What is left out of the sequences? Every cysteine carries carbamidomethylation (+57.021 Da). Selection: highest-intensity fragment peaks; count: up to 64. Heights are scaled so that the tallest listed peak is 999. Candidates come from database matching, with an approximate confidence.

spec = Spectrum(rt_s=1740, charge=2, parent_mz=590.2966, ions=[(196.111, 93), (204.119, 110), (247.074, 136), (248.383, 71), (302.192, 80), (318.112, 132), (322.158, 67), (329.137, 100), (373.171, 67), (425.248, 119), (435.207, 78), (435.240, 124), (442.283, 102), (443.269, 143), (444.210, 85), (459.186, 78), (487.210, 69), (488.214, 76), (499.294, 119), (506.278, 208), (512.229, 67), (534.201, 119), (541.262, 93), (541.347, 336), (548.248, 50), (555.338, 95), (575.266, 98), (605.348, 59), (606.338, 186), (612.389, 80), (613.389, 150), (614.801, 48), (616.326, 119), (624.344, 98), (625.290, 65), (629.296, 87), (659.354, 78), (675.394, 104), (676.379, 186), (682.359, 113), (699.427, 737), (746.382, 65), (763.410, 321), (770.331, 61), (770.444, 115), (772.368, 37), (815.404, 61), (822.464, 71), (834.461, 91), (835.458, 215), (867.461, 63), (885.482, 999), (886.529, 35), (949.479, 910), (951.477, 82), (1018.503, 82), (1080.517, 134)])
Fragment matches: 318.11 -> int. MDA, 322.16 -> y2, 435.24 -> y3, 442.28 -> y4-64, 506.28 -> y4, 541.35 -> y5-64, 605.35 -> y5, 612.39 -> y6-64, 659.35 -> y6-17, 676.38 -> y6, 746.38 -> y7-17, 763.41 -> y7, 834.46 -> y8, 885.48 -> y9-64, 949.48 -> y9, 1080.52 -> y10
Interpretation: VMDASAVALM[+15.9949]R
Match confidence: 0.99
Theoretical neutral mass: 1178.5788 Da
Source protein: Uridylate kinase (pyrH, Q9A705)
Organism: Caulobacter vibrioides
Stretches of unproven order: M10-R11

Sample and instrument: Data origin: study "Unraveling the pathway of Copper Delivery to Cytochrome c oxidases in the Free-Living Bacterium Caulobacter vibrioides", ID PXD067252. The material is from Caulobacter vibrioides NA1000. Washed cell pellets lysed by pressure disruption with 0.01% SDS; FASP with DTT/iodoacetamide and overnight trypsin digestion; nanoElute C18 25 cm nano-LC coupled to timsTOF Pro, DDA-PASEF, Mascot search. The enzyme used for digestion was trypsin. MS used: timsTOF Pro.